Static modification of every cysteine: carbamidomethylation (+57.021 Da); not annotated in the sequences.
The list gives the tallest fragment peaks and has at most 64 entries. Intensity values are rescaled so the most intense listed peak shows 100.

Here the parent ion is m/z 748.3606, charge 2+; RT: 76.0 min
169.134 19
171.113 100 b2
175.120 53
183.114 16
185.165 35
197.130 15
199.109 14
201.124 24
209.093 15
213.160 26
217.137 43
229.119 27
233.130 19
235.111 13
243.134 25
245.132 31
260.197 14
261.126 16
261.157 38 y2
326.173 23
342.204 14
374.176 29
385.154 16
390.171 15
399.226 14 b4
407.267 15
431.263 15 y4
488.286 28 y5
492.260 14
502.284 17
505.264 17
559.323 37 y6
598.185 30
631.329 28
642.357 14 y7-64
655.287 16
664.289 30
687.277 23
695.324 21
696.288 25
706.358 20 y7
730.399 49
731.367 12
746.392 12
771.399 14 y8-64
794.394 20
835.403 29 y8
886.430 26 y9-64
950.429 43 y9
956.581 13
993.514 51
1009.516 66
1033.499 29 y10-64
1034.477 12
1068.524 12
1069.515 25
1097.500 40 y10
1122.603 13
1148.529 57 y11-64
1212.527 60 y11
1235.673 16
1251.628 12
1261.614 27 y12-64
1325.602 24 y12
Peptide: AVIDFDEM[+15.9949]AGGLNK, probability 99%
Monoisotopic mass: 1494.7024 Da | Mass error: +2.8 ppm | Protein: Signal recognition particle 54 kDa protein (SRP54, Q0N2R8) | Residues: 58-71 | Taxon: Bombyx mori | Stretches of unproven order: A1-V2, G11-L12, N13-K14

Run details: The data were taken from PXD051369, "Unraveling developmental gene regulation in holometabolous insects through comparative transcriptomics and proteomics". The sample under study is from Bombyx mori. Sample details: material: whole animal; time: pupa, day 3 post-pupation; stage: pupa. The peptides result from digestion with trypsin. Peptides were fragmented with HCD and the spectra were recorded on Orbitrap Exploris 480.